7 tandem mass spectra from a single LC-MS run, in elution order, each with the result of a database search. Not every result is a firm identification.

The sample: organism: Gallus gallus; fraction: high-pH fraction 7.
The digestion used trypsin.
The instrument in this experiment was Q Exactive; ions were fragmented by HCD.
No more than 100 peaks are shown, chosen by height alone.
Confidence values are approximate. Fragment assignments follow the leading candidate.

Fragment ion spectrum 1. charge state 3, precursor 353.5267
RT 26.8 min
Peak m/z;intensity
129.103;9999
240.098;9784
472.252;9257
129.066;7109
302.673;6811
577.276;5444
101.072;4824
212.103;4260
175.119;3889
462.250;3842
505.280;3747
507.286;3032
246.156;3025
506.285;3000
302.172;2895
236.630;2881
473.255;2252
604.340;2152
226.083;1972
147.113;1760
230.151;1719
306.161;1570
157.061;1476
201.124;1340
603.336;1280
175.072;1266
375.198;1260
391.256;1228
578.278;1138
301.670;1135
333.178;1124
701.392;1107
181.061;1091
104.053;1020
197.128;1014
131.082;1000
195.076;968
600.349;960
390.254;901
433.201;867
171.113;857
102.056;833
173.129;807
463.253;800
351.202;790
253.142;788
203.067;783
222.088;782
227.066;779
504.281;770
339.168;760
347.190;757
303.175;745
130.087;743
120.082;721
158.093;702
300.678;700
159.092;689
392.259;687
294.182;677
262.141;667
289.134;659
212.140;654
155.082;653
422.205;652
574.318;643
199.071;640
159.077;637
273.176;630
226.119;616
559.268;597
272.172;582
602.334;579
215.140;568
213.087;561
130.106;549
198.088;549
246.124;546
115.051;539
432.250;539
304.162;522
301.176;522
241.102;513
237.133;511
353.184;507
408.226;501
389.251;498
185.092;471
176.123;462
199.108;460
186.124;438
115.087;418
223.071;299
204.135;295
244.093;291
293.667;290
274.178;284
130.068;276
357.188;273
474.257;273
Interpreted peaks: 175.119 y1+ +R; 246.156 y2+ +A; 375.198 y3+ +E; 472.252 y4+ +P; 236.630 y4++; 600.349 y5+ +K; 300.678 y5++; 701.392 y6+ +T; 351.202 y6++; 244.093 b2+ +QD; 293.667 b5++ +ITK; 158.093 y1-NH3+; 357.188 y3-H2O+; 226.083 b2-H2O+; 227.066 b2-NH3+; 339.168 b3-H2O+; 101.072 a1+; 347.190 prec-H2O+++; 102.056 E immonium; 176.123 y1+ M+1; 237.133 y4++ M+1; 301.176 y5++ M+1; 473.255 y4+ M+1; 474.257 y4+ M+2
Hits:
1. QDITKPEAR selected as M+1: firm, 99%

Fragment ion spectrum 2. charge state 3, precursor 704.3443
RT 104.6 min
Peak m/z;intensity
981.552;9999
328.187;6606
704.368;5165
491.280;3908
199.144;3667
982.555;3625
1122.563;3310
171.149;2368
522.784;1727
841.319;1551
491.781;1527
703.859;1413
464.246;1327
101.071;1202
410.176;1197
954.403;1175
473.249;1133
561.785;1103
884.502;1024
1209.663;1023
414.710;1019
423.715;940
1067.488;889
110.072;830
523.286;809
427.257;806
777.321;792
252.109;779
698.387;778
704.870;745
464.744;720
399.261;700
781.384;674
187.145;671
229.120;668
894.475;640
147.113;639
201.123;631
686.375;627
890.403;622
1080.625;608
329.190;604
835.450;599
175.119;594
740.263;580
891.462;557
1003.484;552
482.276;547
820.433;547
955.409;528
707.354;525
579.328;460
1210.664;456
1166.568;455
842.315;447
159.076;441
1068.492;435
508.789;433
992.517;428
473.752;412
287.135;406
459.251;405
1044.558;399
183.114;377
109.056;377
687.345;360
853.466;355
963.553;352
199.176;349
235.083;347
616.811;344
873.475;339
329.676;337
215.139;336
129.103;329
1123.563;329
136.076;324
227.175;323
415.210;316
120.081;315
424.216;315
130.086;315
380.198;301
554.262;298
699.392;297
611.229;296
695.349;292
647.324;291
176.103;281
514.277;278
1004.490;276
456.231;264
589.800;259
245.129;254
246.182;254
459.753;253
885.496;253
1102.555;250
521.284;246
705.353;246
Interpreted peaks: 175.119 y1+ +R; 611.229 y4+ +M[Oxidation]C[Carbamidomethyl]E; 841.319 y6+ +TE; 954.403 y7+ +L; 1067.488 y8+ +L; 252.109 b2+ +NH; 521.284 b5+ +GVL; 329.676 b6++ +H; 380.198 b7++ +T; 423.715 b8++ +S; 473.249 b9++ +V; 1044.558 b10+ +V; 522.784 b10++; 579.328 b11++ +L; 287.135 y2-NH3+; 777.321 y6-CH4SO+; 890.403 y7-CH4SO+; 1003.484 y8-CH4SO+; 1102.555 y9-CH4SO+; 235.083 b2-NH3+; 414.710 b8-H2O++; 464.246 b9-H2O++; 399.261 internal SVVL; 110.072 H immonium; 415.210 b8-H2O++ M+1; 424.216 b8++ M+1; 464.744 b9-H2O++ M+1; 473.752 b9++ M+1; 523.286 b10++ M+1; 842.315 y6+ M+1; 955.409 y7+ M+1; 1004.490 y8-CH4SO+ M+1; 1068.492 y8+ M+1
Hits:
1. NHGVLHTSVVLLTEM[Oxidation]C[Carbamidomethyl]ER: good, 90%

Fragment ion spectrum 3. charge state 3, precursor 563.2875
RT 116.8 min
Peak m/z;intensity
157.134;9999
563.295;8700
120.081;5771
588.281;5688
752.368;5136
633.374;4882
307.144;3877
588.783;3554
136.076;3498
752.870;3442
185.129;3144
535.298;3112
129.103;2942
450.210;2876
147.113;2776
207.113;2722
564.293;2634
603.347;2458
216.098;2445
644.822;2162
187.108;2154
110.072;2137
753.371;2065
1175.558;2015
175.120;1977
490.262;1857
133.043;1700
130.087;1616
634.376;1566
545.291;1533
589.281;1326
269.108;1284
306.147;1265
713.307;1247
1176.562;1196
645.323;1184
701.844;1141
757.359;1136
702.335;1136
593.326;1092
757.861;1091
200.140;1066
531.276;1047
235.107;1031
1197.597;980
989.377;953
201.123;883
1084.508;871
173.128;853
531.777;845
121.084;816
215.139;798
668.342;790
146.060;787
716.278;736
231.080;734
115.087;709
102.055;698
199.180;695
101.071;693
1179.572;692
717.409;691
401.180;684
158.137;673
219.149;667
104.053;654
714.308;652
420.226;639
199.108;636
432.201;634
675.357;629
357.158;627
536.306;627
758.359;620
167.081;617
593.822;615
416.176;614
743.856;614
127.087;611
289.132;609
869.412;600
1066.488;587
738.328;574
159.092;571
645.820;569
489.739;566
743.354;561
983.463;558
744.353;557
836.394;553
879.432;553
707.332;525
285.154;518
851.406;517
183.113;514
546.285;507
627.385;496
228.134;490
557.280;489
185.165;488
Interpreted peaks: 147.113 y1+ +K; 307.144 y2+ +C[Carbamidomethyl]; 420.226 y3+ +L; 668.342 y5+ +FT; 1175.558 y9+; 588.281 y9++; 644.822 y10++ +L; 701.844 y11++ +N; 752.368 y12++ +T; 185.129 b2+ +AL; 129.103 y1-H2O+; 130.087 y1-NH3+; 289.132 y2-H2O+; 743.856 y12-NH3++; 593.326 b6-NH3+; 157.134 a2+; 557.280 prec-H2O+++; 110.072 H immonium; 120.081 F immonium; 133.043 C(cam) immonium; 121.084 F immonium M+1; 158.137 a2+ M+1; 588.783 y9++ M+1; 589.281 y9++ M+2; 645.323 y10++ M+1; 645.820 y10++ M+2; 744.353 y12-NH3++ M+1; 752.870 y12++ M+1; 753.371 y12++ M+2; 1176.562 y9+ M+1
Hits:
1. ALTNLPH[Carbamidomethyl]TDFTLC[Carbamidomethyl]K: fair, 65%
2. ALTNLPHTD[Carbamidomethyl]FTLC[Carbamidomethyl]K: speculative, 5%
Same sequence; the site is what is uncertain.

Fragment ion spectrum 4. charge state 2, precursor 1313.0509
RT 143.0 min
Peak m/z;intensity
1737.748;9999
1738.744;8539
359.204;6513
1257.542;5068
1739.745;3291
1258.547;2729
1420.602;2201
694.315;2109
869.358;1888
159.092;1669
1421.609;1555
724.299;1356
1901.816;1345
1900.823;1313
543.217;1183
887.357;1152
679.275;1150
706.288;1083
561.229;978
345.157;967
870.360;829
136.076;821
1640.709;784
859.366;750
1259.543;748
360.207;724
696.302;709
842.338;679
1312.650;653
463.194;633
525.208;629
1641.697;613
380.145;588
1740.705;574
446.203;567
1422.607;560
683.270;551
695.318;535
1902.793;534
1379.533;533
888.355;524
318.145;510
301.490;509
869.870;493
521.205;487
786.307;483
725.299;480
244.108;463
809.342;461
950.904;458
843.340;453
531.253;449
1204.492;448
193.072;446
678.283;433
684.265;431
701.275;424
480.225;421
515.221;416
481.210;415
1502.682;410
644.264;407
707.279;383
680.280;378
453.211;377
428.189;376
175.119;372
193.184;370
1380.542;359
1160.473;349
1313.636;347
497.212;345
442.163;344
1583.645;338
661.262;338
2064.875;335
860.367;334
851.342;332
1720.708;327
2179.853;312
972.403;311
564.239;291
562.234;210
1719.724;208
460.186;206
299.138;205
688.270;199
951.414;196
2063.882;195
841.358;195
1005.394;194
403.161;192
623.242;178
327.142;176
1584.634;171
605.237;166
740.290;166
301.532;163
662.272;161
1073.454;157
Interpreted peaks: 175.119 y1+ +R; 359.204 y3+ +PS; 531.253 y5+ +GD; 694.315 y6+ +Y; 809.342 y7+ +D; 972.403 y8+ +Y; 1073.454 y9+ +T; 1160.473 y10+ +S; 1257.542 y11+ +P; 1420.602 y12+ +Y; 1583.645 y13+ +Y; 1640.709 y14+ +G; 1737.748 y15+ +P; 869.358 y15++; 1900.823 y16+ +Y; 950.904 y16++; 2063.882 y17+ +Y; 345.157 b3+ +TGW; 446.203 b4+ +T; 561.229 b5+ +D; 724.299 b6+ +Y; 887.357 b7+ +Y; 1204.492 b10+ +PGY; 1719.724 y15-H2O+; 1720.708 y15-NH3+; 327.142 b3-H2O+; 428.189 b4-H2O+; 543.217 b5-H2O+; 706.288 b6-H2O+; 696.302 a6+; 859.366 a7+; 244.108 internal GW; 318.145 internal YPG; 380.145 internal TDY; 403.161 internal WTD; 442.163 internal DYY; 460.186 internal GWTD; 481.210 internal YYPG; 136.076 Y immonium; 159.092 W immonium; 360.207 y3+ M+1; 562.234 b5+ M+1; 695.318 y6+ M+1; 725.299 b6+ M+1; 860.367 a7+ M+1; 888.355 b7+ M+1; 951.414 y16++ M+1; 1258.547 y11+ M+1; 1259.543 y11+ M+2; 1421.609 y12+ M+1; 1422.607 y12+ M+2; 1738.744 y15+ M+1; 1739.745 y15+ M+2; 1901.816 y16+ M+1; 2064.875 y17+ M+1
Hits:
1. TGWTDYYPGYYPSTYDYGDPSR selected as M+1: firm, 99%

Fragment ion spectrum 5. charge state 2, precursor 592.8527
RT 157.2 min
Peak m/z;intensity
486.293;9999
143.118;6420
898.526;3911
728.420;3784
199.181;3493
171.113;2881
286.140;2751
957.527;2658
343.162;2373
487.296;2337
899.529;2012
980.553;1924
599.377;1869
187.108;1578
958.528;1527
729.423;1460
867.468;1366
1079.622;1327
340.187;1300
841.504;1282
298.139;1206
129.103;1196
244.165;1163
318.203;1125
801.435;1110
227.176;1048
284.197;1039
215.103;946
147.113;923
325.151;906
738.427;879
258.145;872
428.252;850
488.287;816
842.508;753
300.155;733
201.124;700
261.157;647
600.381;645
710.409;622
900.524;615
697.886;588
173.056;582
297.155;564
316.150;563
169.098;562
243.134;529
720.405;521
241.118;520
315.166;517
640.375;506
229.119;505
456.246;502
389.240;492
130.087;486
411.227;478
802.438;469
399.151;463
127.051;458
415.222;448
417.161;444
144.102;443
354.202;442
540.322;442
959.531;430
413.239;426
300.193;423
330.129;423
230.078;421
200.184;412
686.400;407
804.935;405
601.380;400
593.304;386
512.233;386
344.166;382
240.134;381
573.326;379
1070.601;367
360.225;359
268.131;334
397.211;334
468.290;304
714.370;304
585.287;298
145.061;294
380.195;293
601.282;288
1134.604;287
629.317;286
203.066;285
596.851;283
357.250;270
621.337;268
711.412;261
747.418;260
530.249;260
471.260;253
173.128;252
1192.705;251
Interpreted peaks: 147.113 y1+ +K; 244.165 y2+ +P; 357.250 y3+ +L; 486.293 y4+ +E; 573.326 y5+ +S; 801.435 y7+ +DL; 957.527 y9+ +GV; 1070.601 y10+ +L; 227.176 b2+ +LL; 284.197 b3+ +G; 129.103 y1-H2O+; 130.087 y1-NH3+; 199.181 a2+; 298.139 internal DLS-H2O; 316.150 internal DLS; 340.187 internal ELP; 415.222 internal VDLS; 200.184 a2+ M+1; 487.296 y4+ M+1; 802.438 y7+ M+1; 958.528 y9+ M+1; 959.531 y9+ M+2
Hits:
1. LLGVDLSELPK selected as M+1: firm, 99%

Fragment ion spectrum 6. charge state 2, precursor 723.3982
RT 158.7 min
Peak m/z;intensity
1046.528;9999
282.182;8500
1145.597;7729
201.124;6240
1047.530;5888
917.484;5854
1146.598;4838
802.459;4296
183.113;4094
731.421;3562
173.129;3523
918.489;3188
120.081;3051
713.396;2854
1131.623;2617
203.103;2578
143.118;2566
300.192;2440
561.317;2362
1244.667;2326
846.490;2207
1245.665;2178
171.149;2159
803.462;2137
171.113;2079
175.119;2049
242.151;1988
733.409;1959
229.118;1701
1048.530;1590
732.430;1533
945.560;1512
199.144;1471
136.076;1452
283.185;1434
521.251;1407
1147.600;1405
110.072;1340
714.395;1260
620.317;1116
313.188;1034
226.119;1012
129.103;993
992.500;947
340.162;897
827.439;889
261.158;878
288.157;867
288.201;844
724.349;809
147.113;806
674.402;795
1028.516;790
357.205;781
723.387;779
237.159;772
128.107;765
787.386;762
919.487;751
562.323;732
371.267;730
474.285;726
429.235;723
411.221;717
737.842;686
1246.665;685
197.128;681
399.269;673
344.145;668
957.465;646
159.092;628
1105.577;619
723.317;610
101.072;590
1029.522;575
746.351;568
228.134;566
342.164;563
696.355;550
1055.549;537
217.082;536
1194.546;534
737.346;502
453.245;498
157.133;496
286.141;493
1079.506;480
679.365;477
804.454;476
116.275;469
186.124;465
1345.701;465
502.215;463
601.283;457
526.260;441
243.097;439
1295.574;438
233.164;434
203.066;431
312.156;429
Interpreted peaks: 175.119 y1+ +R; 288.201 y2+ +L; 474.285 y3+ +W; 561.317 y4+ +S; 674.402 y5+ +L; 731.421 y6+ +G; 802.459 y7+ +A; 917.484 y8+ +D; 1046.528 y9+ +E; 1145.597 y10+ +V; 1244.667 y11+ +V; 1345.701 y12+ +T; 201.124 b2+ +VT; 300.192 b3+ +V; 357.205 y6-H2O++; 1028.516 y9-H2O+; 183.113 b2-H2O+; 282.182 b3-H2O+; 696.355 b7-H2O+; 173.129 a2+; 143.118 internal GL-CO; 171.113 internal GL; 171.149 internal VV-CO; 199.144 internal VV; 229.118 internal VE; 242.151 internal AGL; 344.145 internal VED; 429.235 internal TVVE; 159.092 W immonium; 283.185 b3-H2O+ M+1; 562.323 y4+ M+1; 732.430 y6+ M+1; 803.462 y7+ M+1; 918.489 y8+ M+1; 919.487 y8+ M+2; 1029.522 y9-H2O+ M+1; 1047.530 y9+ M+1; 1048.530 y9+ M+2; 1146.598 y10+ M+1; 1147.600 y10+ M+2; 1245.665 y11+ M+1; 1246.665 y11+ M+2
Hits:
1. VTVVEDAGLSWLR selected as M+1: firm, 99%

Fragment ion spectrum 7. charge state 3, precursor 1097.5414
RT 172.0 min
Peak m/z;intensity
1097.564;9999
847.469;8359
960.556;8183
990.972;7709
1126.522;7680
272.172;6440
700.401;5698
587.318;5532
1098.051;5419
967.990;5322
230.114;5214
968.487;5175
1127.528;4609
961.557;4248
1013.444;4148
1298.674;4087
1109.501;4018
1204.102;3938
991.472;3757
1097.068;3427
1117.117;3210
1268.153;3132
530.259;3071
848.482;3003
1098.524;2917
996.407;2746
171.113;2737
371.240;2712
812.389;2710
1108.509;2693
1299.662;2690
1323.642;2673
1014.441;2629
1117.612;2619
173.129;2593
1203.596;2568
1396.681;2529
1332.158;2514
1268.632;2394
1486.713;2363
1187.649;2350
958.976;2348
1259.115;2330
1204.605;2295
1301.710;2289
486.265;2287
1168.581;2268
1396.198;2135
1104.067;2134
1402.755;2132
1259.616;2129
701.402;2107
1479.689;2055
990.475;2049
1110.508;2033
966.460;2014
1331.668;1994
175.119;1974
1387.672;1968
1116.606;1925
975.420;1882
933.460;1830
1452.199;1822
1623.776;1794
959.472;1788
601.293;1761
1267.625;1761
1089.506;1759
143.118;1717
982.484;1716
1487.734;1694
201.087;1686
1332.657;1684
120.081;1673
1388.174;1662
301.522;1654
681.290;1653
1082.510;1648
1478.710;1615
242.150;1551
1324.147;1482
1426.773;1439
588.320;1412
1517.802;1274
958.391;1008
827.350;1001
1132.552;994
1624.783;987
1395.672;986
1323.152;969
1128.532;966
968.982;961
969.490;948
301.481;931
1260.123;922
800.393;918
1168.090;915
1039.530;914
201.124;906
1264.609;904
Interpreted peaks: 175.119 y1+ +R; 530.259 y4+ +PEE; 601.293 y5+ +A; 800.393 y7+ +AQ; 1486.713 y14+; 1623.776 y15+ +H; 812.389 y15++; 982.484 y18++ +VQL; 1168.090 y21++ +EEL; 1203.596 y22++ +A; 1267.625 y23++ +Q; 1331.668 y24++ +Q; 1395.672 y25++ +Q; 171.113 b2+ +GL; 242.150 b3+ +A; 958.976 b18++; 1168.581 y10-H2O+; 1268.632 y11-NH3+; 1259.115 y23-NH3++; 1323.152 y24-NH3++; 143.118 a2+; 959.472 b18++ M+1; 1204.102 y22++ M+1; 1204.605 y22++ M+2; 1259.616 y23-NH3++ M+1; 1260.123 y23-NH3++ M+2; 1323.642 y24-NH3++ M+1; 1324.147 y24-NH3++ M+2; 1332.158 y24++ M+1; 1332.657 y24++ M+2; 1624.783 y15+ M+1
Hits:
1. GLAEQQQQAEELVQLHGGSVLSWAQAPEER selected as M+2: tentative, 60%
2. GLAEQQ[Deamidated]QQAEELVQLHGGSVLSWAQAPEER selected as M+1: speculative, 10%
3. GLAEQQQQAEELVQ[Deamidated]LHGGSVLSWAQAPEER selected as M+1: speculative, 10%
4. GLAEQ[Deamidated]QQQAEELVQLHGGSVLSWAQAPEER selected as M+1: speculative, 5%
Deamidation and a 13C precursor both add about 1 Da.